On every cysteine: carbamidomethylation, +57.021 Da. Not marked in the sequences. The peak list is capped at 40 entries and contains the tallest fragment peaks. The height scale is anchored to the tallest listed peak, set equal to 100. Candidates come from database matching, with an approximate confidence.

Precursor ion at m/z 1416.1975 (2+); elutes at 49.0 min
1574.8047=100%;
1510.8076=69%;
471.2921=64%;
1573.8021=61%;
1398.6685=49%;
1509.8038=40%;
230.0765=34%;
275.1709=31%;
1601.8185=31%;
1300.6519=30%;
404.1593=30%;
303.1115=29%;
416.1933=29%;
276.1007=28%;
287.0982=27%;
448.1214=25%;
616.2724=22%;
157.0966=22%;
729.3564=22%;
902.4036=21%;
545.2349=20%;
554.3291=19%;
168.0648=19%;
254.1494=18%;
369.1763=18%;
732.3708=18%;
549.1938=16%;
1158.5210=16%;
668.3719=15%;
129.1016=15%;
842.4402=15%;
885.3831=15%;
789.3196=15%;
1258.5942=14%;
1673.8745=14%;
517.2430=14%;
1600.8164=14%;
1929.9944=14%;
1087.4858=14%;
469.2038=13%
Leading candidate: NEGITM[Oxidation]QIGQAVPGFNEALLNM[Oxidation]PVGAK
Assignment confidence: weak, 60%
Neutral mass: 2830.380 Da
Fragment matches: 129.1016 = y1-H2O | 275.1709 = y3 | 471.2921 = y5 | 554.3291 = y6-CH4SO | 668.3719 = y7-CH4SO | 732.3708 = y7 | 1509.8038 = y15-CH4SO | 1510.8076 = y15-CH4SO M+1 | 1573.8021 = y15 | 1574.8047 = y15 M+1

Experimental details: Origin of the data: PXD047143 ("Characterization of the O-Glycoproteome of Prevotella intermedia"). The sample comes from Prevotella intermedia ATCC 25611 = DSM 20706. Conditions of this sample: strain: ATCC 25611. Protein digestion was performed with trypsin. Instrument used: Orbitrap Fusion Lumos.